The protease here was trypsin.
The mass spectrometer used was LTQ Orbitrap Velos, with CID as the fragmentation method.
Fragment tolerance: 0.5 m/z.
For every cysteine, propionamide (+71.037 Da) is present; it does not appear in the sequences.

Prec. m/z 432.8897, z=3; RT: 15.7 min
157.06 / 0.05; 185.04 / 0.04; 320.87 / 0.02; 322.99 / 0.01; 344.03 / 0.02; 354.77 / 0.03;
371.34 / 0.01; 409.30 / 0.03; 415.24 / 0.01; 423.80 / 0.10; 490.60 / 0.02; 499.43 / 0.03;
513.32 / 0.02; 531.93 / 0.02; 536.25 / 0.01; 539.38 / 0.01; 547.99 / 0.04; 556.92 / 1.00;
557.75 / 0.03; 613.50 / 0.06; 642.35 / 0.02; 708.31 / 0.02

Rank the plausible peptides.
ALDQQVEGTHAK (99%)

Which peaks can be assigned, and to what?
m/z 556.92: y10^2
m/z 613.50: y11^2
m/z 157.06: a2
m/z 185.04: b2
m/z 409.30: y11^3
m/z 499.43: y9^2
m/z 642.35: y6
m/z 513.32: y5

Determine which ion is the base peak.
The ion at m/z 556.92 is y10^2, corresponding to the last 10 residues (DQQVEGTHAK), charge 2+.

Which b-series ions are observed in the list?
b2.

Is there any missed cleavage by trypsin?
No missed cleavages.

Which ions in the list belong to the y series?
y5, y6, y9, y10 and y11.